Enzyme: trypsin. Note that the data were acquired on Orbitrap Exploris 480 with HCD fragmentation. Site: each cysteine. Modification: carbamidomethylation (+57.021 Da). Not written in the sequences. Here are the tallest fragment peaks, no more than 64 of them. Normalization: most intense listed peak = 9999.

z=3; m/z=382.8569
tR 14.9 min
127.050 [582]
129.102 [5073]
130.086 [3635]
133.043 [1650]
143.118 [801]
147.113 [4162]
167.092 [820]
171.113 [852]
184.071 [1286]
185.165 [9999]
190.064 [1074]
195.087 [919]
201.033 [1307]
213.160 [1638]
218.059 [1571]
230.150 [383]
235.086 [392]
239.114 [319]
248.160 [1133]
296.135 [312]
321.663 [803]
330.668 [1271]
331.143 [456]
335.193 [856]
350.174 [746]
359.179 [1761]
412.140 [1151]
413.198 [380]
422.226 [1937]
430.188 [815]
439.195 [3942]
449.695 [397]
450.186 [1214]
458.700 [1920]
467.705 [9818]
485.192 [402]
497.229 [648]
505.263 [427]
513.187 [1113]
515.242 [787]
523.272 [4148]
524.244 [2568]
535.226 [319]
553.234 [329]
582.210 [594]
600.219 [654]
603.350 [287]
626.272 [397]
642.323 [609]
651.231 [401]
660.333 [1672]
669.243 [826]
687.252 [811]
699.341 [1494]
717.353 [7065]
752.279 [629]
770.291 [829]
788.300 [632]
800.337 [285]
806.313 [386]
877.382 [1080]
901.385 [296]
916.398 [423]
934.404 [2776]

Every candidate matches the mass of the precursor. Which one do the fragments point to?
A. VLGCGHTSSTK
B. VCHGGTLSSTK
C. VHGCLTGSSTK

Answer: A
Matched b and y ions per candidate: 15 for A, 5 for B and 5 for C.

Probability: 99%
Peak assignments: 147.113 -> y1 +K, 248.160 -> y2 +T, 335.193 -> y3 +S, 422.226 -> y4 +S, 523.272 -> y5 +T, 660.333 -> y6 +H, 330.668 -> y6++, 717.353 -> y7 +G, 359.179 -> y7++, 877.382 -> y8 +C, 439.195 -> y8++, 934.404 -> y9 +G, 467.705 -> y9++, 524.244 -> y10++ +L, 213.160 -> b2 +VL, 129.102 -> y1-H2O, 130.086 -> y1-NH3, 230.150 -> y2-H2O, 505.263 -> y5-H2O, 642.323 -> y6-H2O, 321.663 -> y6-H2O++, 699.341 -> y7-H2O, 350.174 -> y7-H2O++, 430.188 -> y8-H2O++, 916.398 -> y9-H2O, 458.700 -> y9-H2O++, 515.242 -> y10-H2O++, 185.165 -> a2, 143.118 -> int. LG-CO, 167.092 -> int. GH-CO, 171.113 -> int. LG, 190.064 -> int. GC-CO, 195.087 -> int. GH, 218.059 -> int. GC, 239.114 -> int. HT, 296.135 -> int. GHT, 331.143 -> int. LGC, 412.140 -> int. GCGH, 133.043 -> imm(C(cam))